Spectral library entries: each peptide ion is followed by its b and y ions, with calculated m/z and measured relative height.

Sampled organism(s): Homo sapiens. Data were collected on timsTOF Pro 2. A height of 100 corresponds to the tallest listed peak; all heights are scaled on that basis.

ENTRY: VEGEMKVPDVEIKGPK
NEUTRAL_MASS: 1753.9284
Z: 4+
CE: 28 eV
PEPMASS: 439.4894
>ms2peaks
301.187 [54] (y3+)
429.282 [60] (y4+)
491.782 [100] (y9++)
542.366 [70] (y5+)
671.409 [40] (y6+)
773.386 [77] (b7+)
885.504 [18] (y8+)
982.557 [49] (y9+)
1084.534 [61] (b10+)
$$$$